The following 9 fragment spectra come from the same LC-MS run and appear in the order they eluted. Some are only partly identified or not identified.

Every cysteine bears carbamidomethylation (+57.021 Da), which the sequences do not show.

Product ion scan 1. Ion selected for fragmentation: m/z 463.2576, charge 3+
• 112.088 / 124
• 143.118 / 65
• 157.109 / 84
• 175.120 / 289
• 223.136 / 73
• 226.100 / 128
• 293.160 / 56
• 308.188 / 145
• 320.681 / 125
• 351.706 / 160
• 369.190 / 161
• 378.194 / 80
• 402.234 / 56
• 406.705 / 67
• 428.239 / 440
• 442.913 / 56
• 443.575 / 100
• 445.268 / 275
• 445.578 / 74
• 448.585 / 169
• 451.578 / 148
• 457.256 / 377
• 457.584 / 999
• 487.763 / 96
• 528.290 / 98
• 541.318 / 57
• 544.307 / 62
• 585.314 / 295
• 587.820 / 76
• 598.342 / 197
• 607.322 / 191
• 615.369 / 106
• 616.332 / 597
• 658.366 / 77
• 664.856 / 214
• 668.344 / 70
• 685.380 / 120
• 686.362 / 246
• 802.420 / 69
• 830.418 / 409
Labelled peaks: [(175.120, "y1 +R"), (445.268, "y4 +GGR"), (223.136, "y4++"), (615.369, "y6 +GI"), (308.188, "y6++"), (351.706, "y7++ +S"), (402.234, "y8++ +T"), (487.763, "y11++ +GGG"), (544.307, "y12++ +I"), (587.820, "y13++ +S"), (616.332, "y14++ +G"), (528.290, "b6"), (585.314, "b7 +G"), (293.160, "b7++"), (686.362, "b8 +T"), (830.418, "b10 +SG"), (607.322, "b14++"), (157.109, "y1-H2O"), (428.239, "y4-NH3"), (541.318, "y5-NH3"), (598.342, "y6-NH3"), (685.380, "y7-NH3"), (668.344, "b8-H2O"), (378.194, "b9-H2O++"), (406.705, "b10-H2O++"), (658.366, "a8"), (802.420, "a10"), (457.256, "parent-H2O+++"), (457.584, "parent-NH3+++"), (112.088, "Imm-R-NH3")]
Best match: RGSIGGGTSGIGGRR (secure)

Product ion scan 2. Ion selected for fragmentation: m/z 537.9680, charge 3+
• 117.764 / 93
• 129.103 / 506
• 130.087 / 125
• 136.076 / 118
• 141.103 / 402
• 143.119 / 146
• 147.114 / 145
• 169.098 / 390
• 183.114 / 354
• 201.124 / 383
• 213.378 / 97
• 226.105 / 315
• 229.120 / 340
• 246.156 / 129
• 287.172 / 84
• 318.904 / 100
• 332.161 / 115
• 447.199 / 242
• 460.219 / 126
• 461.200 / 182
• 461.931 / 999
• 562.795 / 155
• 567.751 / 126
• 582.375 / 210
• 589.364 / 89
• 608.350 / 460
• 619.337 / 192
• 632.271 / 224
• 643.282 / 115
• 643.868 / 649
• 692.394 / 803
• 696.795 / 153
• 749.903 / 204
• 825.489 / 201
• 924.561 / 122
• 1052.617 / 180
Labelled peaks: [(147.114, "y1 +K"), (582.375, "y5"), (825.489, "y7 +DK"), (924.561, "y8 +V"), (1052.617, "y9 +Q"), (608.350, "y10++ +Y"), (643.868, "y11++ +A"), (692.394, "y12++ +P"), (461.931, "y12+++"), (749.903, "y13++ +D"), (229.120, "b2 +LD"), (129.103, "y1-H2O"), (130.087, "y1-NH3"), (201.124, "a2"), (141.103, "internal-PA-CO"), (169.098, "internal-PA"), (332.161, "internal-PAY"), (460.219, "internal-PAYQ"), (136.076, "Imm-Y")]
Best match: LDPAYQVDKGHKIK (secure)

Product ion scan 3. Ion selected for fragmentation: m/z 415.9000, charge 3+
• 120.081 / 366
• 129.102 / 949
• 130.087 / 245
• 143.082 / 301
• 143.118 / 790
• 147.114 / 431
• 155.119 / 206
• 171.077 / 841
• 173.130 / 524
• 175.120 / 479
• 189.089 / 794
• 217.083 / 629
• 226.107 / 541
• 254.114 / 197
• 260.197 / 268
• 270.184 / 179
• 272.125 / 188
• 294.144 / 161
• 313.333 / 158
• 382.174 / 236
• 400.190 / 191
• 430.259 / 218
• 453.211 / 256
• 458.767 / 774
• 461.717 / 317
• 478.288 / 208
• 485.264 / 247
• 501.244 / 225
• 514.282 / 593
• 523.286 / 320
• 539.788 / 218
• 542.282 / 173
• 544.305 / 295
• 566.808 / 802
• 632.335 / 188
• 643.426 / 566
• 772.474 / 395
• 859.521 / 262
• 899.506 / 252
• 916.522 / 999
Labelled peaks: [(147.114, "y1 +K"), (260.197, "y2 +L"), (643.426, "y5 +NLR"), (772.474, "y6 +E"), (859.521, "y7 +S"), (430.259, "y7++"), (916.522, "y8 +G"), (458.767, "y8++"), (523.286, "y9++ +E"), (566.808, "y10++ +S"), (129.102, "y1-H2O"), (130.087, "y1-NH3"), (899.506, "y8-NH3"), (514.282, "y9-H2O++"), (173.130, "a2")]
Best match: LSEGSENLRLK (secure)

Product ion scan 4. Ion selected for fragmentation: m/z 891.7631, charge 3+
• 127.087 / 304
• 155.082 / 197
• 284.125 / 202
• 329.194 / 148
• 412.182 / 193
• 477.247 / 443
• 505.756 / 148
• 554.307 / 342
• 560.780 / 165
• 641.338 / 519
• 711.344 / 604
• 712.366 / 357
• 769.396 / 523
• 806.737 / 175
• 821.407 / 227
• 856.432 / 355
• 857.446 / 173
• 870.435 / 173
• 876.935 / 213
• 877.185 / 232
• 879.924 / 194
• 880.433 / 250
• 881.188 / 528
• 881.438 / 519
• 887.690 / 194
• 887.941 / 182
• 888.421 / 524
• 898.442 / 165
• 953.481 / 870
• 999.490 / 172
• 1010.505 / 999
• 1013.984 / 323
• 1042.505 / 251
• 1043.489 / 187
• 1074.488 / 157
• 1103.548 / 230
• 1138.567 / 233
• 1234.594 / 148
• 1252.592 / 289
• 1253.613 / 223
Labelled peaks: [(329.194, "y3 +GPR"), (554.307, "y6 +GPA"), (641.338, "y7 +S"), (888.421, "y20++"), (1013.984, "y23++ +PPG"), (1042.505, "y24++ +G"), (898.442, "b10"), (711.344, "y8-NH3"), (880.433, "b10-H2O"), (284.125, "internal-PGE"), (412.182, "internal-PGEQ")]
Best match: GFSGLQGPPGPPGSPGEQGPSGSSGPAGPR (uncertain)

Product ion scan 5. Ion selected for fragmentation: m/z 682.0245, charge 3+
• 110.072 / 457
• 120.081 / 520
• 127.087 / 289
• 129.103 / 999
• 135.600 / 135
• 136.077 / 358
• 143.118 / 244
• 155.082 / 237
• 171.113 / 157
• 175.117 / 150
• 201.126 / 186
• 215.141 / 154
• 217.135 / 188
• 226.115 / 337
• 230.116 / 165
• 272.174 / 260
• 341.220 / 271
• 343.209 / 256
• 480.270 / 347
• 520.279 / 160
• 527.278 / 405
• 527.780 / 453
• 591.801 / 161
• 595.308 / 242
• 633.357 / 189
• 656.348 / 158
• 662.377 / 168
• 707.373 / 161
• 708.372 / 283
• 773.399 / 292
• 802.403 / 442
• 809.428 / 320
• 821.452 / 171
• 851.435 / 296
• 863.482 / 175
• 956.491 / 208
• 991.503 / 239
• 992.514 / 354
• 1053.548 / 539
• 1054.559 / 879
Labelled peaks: [(175.117, "y1 +R"), (272.174, "y2 +P"), (343.209, "y3 +A"), (480.270, "y4 +H"), (708.372, "y6 +LD"), (809.428, "y7 +T"), (956.491, "y8 +F"), (1053.548, "y9 +P"), (527.278, "y9++"), (591.801, "y10++ +E"), (520.279, "b4"), (633.357, "b5 +L"), (991.503, "b8 +TQE"), (851.435, "b14++"), (215.141, "internal-LT"), (110.072, "Imm-H"), (120.081, "Imm-F"), (136.077, "Imm-Y"), (527.780, "y9++ M+1")]
Best match: KYEVLTQEPFTLDHAPR (secure)

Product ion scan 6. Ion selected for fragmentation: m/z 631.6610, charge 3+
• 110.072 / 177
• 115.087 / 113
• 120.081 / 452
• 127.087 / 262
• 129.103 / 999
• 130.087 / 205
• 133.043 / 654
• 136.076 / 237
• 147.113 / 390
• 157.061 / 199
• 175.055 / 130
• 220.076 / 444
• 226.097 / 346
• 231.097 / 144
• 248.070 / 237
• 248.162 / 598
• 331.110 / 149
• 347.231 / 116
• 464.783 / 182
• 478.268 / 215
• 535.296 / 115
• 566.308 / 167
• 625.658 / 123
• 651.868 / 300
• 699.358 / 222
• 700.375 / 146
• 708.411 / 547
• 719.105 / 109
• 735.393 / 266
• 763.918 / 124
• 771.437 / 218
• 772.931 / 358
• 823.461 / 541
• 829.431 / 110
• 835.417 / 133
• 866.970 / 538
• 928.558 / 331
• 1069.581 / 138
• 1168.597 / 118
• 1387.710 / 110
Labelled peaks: [(147.113, "y1 +K"), (248.162, "y2 +T"), (347.231, "y3 +V"), (478.268, "y4 +M"), (771.437, "y7 +PPV"), (651.868, "y11++"), (708.411, "y12++ +L"), (772.931, "y13++ +E"), (823.461, "y14++ +T"), (866.970, "y15++ +S"), (248.070, "b2 +CS"), (129.103, "y1-H2O"), (130.087, "y1-NH3"), (763.918, "y13-H2O++"), (331.110, "b3-H2O"), (699.358, "b12-H2O++"), (133.043, "a1"), (220.076, "a2"), (625.658, "parent-H2O+++"), (231.097, "internal-TE"), (120.081, "Imm-F")]
Best match: CSTELFVREPPVMVTK (secure)

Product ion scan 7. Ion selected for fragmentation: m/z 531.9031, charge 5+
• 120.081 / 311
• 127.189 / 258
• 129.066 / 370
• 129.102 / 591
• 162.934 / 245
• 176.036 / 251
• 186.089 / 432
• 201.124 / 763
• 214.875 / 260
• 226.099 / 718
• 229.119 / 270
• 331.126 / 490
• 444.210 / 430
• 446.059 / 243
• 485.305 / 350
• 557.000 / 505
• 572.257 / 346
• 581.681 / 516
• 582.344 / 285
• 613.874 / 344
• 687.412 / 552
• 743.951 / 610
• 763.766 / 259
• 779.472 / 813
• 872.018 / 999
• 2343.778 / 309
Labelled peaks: [(485.305, "y4"), (613.874, "y10++"), (687.412, "y11++ +F"), (743.951, "y12++ +L"), (779.472, "y13++ +A"), (872.018, "y15++ +GQ"), (581.681, "y15+++"), (331.126, "b3 +DSQ"), (444.210, "b4 +I"), (572.257, "b5 +Q"), (129.102, "y1-H2O"), (186.089, "internal-GQ"), (201.124, "internal-LD-CO"), (229.119, "internal-LD"), (120.081, "Imm-F")]
Best match: DSQIQLDIGQALFLKEDKKPLQK (probable)

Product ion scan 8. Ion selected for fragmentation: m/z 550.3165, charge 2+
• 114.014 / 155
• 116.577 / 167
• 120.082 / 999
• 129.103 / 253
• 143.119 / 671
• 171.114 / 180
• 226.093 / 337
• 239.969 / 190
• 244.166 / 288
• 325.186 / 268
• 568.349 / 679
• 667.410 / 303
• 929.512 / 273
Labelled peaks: [(244.166, "y2 +PK"), (568.349, "y5 +PNL"), (667.410, "y6 +V"), (929.512, "y8 +FD"), (171.114, "b2 +GL"), (129.103, "y1-H2O"), (143.119, "a2"), (325.186, "internal-PNL"), (120.082, "Imm-F")]
Best match: GLFDVPNLPK (probable)

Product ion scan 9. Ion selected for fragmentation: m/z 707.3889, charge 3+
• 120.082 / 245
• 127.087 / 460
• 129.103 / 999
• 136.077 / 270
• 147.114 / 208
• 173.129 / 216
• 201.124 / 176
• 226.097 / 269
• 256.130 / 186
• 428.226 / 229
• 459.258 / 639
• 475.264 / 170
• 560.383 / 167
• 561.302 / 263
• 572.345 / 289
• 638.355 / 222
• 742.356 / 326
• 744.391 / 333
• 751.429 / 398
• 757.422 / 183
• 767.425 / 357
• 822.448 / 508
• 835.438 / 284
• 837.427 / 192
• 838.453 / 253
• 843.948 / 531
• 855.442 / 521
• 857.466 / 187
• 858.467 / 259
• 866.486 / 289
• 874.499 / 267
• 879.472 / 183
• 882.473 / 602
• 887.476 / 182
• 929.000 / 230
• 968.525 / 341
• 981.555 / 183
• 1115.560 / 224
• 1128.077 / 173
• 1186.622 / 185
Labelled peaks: [(147.114, "y1 +K"), (638.355, "y5"), (751.429, "y6 +L"), (882.473, "y7 +M"), (981.555, "y8 +V"), (767.425, "b8"), (866.486, "b9 +V"), (129.103, "y1-H2O"), (475.264, "b10-H2O++"), (561.302, "b12-H2O++"), (136.077, "Imm-Y")]
Best match: VVRGPGNSVTATVMLLNTYK (probable)

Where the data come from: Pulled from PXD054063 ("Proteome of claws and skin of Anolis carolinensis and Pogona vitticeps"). The study covers Anolis carolinensis and Pogona vitticeps. The sample: material: back skin. Digestion: trypsin. MS2 spectra: HCD, acquired on Orbitrap Exploris 480.